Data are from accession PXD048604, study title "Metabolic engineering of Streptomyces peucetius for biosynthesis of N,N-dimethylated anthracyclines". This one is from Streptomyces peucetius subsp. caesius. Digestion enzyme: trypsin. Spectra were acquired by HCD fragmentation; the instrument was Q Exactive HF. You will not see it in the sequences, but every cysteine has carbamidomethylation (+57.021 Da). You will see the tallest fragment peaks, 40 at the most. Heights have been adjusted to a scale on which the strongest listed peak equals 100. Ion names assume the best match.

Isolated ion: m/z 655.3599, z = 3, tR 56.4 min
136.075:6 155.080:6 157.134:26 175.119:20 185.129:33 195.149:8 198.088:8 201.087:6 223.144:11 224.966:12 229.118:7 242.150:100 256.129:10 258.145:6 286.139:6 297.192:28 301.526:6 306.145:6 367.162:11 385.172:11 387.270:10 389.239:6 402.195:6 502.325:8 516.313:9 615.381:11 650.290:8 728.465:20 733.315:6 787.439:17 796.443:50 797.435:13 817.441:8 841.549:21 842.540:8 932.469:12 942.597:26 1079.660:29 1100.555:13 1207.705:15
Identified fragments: 175.119 -> y(1), 387.270 -> y(3), 516.313 -> y(4), 615.381 -> y(5), 728.465 -> y(6), 841.549 -> y(7), 942.597 -> y(8), 1079.660 -> y(9), 1207.705 -> y(10), 796.443 -> y(14)++, 185.129 -> b(2), 242.150 -> b(3), 787.439 -> y(14)-H2O++, 157.134 -> a(2), 155.080 -> internal PG, 229.118 -> internal VE, 256.129 -> internal PGT, 385.172 -> internal PGTE, 650.290 -> internal PGTEQH
Plausible peptides: {"LAGMPGTEQHTLLVELVR": "99%"}
Mods: none | Molecular formula: C86H146N24O26S | Explained intensity: 69% | Bonds covered: 12 of 17 | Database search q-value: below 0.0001
Probably mixed in: GSASFAETNPADWELLEK/3 at m/z 655.65, with 389.239 -> y(3), 502.325 -> y(4), 817.441 -> y(6), 932.469 -> y(7), 1100.555 -> y(9)